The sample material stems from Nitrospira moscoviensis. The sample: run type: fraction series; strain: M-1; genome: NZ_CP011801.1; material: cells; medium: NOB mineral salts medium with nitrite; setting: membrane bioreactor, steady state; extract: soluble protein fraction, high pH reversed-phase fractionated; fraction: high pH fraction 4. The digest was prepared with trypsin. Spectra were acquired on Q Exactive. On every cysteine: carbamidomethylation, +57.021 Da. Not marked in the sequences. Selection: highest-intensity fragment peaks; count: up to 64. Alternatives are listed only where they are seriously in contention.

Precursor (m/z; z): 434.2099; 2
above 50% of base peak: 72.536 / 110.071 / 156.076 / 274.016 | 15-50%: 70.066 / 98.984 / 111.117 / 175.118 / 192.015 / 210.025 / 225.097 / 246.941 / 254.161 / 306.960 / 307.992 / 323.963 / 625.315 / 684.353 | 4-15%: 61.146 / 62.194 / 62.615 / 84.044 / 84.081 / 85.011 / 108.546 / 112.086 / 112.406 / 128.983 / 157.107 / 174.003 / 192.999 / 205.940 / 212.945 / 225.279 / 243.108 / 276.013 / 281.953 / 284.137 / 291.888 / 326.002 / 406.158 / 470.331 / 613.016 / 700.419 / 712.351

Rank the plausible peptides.
RPWGQSH (probable, 85%)

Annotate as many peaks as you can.
110.071 imm H | 156.076 y1 | 70.066 imm P | 625.315 b5 | 225.097 y2-H2O | 684.353 a6 | 254.161 b2 | 84.044 imm Q-NH3 | 243.108 y2 | 112.086 imm R-NH3 | 712.351 b6

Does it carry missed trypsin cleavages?
There are none.

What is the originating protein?
PhoH-like protein (ybeZ, A0A0K2GJL4), residues 353 to 359.